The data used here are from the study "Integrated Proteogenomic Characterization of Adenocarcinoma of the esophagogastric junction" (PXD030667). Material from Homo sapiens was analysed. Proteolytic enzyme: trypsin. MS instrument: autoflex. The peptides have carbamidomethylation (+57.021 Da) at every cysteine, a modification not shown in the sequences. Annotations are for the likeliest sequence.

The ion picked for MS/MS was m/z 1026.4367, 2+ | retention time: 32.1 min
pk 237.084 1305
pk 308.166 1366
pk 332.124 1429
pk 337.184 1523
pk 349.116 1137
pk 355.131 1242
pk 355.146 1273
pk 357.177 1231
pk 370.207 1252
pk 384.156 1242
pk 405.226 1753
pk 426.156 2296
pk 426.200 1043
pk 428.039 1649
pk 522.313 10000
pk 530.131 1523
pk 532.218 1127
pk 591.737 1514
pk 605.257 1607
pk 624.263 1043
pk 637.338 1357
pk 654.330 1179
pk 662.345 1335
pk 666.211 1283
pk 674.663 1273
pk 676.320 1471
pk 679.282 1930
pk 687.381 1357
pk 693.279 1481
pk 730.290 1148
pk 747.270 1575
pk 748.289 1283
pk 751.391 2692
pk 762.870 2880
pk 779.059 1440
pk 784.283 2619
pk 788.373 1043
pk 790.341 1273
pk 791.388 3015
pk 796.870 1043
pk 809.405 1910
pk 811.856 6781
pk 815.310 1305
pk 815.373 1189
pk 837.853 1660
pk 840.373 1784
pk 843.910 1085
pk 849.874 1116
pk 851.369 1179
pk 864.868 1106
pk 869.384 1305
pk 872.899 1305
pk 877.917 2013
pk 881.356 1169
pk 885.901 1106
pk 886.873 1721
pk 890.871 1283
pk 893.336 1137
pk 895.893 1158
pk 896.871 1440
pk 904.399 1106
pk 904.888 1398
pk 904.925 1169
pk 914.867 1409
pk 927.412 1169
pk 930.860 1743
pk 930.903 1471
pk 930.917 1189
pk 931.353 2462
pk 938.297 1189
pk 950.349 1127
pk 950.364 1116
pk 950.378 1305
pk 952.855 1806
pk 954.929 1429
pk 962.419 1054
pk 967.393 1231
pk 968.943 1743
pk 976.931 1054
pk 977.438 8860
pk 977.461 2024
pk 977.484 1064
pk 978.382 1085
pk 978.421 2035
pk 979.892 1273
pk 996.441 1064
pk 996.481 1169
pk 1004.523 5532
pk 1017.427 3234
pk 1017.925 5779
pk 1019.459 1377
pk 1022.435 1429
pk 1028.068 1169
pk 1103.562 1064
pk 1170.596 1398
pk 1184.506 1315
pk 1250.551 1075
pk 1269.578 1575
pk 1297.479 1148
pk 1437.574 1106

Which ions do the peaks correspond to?
522.31: y4; 637.34: y5; 751.39: y7; 1004.52: y10; 811.86: y15++; 840.37: y16++; 904.40: y17++; 624.26: b6; 784.28: b7; 881.36: b8; 791.39: y8-NH3; 1170.60: y12-H3PO4; 1250.55: y12-H2O; 762.87: y15-H3PO4++; 895.89: y17-NH3++; 355.13: b3-H2O; 950.36: b9-H3PO4; 930.86: b18-NH3++; 977.44: prec-H3PO4++; 1017.43: prec-H2O++; 1017.93: prec-NH3++; 931.35: b18-NH3++ iso1

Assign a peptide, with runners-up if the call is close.
EDQGPPCPS[+79.9663]PVGGGDPLHR
Probability: 0.99